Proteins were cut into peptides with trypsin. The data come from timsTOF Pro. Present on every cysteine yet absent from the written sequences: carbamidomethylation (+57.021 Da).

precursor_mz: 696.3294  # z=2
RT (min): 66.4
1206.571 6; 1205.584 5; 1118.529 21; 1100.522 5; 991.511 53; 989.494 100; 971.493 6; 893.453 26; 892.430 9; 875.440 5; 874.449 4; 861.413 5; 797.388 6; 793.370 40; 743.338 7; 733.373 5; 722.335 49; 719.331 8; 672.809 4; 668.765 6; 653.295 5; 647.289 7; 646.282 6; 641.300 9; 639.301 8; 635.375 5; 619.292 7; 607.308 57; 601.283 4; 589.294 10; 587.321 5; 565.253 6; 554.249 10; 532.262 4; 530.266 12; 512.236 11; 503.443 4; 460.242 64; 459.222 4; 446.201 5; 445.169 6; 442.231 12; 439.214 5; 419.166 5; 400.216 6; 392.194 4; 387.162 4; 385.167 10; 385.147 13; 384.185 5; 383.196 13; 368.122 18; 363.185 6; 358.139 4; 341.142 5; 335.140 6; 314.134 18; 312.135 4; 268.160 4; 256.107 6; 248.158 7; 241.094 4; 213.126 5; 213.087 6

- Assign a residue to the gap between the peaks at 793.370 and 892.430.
  The residue matching the gap of 99.060 is valine (V), residue mass 99.068.

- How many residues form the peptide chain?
  Residues: 12.

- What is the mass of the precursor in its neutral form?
  Applying (m/z − 1.00728) × 2 yields 1390.644 Da.

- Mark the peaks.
  y2	248.158
y3	363.185
y4	460.242
y5	607.308
y6	722.335
y7	793.370
y8	892.430
y9	989.494
y10	1118.529
y11	1205.584
y4-H2O	442.231
y5-H2O	589.294
y9-H2O	971.493
y10-H2O	1100.522
b2-H2O	256.107
b3-H2O	385.147
int PD	213.087
int SEP	314.134

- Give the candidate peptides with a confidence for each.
  WSEPVADFPDTK, 99%